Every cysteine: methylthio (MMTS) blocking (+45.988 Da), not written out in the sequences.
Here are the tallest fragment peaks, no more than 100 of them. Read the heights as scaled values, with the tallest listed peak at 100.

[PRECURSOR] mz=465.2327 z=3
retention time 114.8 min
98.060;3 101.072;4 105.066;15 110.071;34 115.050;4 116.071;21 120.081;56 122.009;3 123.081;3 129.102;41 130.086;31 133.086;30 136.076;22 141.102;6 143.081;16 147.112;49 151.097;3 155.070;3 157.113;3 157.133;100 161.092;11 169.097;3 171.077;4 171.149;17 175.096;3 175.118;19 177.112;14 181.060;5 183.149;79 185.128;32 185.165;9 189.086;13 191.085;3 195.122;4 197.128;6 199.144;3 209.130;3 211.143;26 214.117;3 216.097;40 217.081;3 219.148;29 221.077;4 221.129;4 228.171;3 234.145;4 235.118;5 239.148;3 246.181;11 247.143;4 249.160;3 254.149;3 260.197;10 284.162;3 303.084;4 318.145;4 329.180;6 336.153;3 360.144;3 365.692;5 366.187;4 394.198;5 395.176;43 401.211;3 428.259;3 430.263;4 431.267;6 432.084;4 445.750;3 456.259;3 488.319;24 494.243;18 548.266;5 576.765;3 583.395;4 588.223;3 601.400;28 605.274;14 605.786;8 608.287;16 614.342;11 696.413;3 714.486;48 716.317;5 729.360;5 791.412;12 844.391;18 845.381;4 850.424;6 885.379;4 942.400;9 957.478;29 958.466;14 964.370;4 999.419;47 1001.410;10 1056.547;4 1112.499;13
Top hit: LAPICK(gg)NVCVK, good, 90%
Modifications: a diglycine remnant of ubiquitin on K6
Calculated monoisotopic mass: 1392.6750 Da
Share of listed intensity explained: 33%
Cleavages seen: 9 of 10
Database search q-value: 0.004
From protein: Protein ECM21 (ECM21, P38167)
Species: Saccharomyces cerevisiae
Neutral mass: 1392.676 Da
Marked peaks: y1-H2O (129.102), y1-NH3 (130.086), y1 (147.112), a2 (157.133), b2 (185.128), y2-H2O (228.171), y2 (246.181), y3 (395.176), y4 (494.243), y9(2+) (605.274), y5 (608.287), PICK(gg)N internal (716.317), y6 (850.424), y7 (999.419), y8 (1112.499)

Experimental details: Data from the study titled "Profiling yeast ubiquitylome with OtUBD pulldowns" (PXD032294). The sample under study is from Saccharomyces cerevisiae. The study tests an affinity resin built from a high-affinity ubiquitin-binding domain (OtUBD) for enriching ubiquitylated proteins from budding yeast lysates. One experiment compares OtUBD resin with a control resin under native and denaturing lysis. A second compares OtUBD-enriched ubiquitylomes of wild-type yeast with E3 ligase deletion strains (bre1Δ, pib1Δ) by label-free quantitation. Sample conditions: material: whole cell lysate, affinity pulldown eluate; medium: YPD; time: mid-exponential phase. Enzymatic digestion was performed using trypsin. Mass spectrometer used: Q Exactive.